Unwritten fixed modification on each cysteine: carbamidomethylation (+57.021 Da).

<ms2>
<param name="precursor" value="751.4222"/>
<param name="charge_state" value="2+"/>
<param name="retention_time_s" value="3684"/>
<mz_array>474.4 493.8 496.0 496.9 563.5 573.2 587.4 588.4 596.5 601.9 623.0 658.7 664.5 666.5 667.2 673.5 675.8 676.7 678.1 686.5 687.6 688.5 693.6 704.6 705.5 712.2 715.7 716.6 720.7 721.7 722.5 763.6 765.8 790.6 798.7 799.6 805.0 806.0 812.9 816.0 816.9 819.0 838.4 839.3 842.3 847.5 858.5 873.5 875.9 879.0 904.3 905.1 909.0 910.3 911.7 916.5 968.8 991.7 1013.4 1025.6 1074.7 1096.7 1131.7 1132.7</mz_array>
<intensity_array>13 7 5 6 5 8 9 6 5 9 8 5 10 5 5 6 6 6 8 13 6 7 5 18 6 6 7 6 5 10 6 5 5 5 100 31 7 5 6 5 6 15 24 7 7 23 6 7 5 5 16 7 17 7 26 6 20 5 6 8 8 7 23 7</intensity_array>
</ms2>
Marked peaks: 798.7 = y7; 799.6 = y7 isotope; 911.7 = y8; 1131.7 = y10; 704.6 = b7; 686.5 = b7-H2O; 1074.7 = y9; 1132.7 = y10 isotope; 687.6 = b7-H2O isotope; 705.5 = b7 isotope; 563.5 = a6
First choice: VSALGYLPQDLIGR (99%)
Molecular formula: C68H112N18O20; Error: -0.1 ppm; Source protein: Period circadian protein (per, P07663); Location: 409-422; Stretches of unproven order: V1-L4, P8-R14

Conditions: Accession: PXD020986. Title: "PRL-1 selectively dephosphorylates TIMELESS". The biological material was derived from Drosophila melanogaster. S2 cells transfected with kinases, tagged TIM/PER and PRL-1 or PRL-1 dsRNA; copper induction, MG132 and cycloheximide; immunoprecipitation, SDS-PAGE band excision, in-gel digestion; LTQ Orbitrap Elite phosphosite identification (Proteome Discoverer msf results). Experimental condition: strain: S2; material: cells, immunoprecipitated gel band. Proteins were proteolysed with trypsin. Which instrument and fragmentation? LTQ Orbitrap Elite and CID. Fragment tolerance: 0.5 m/z.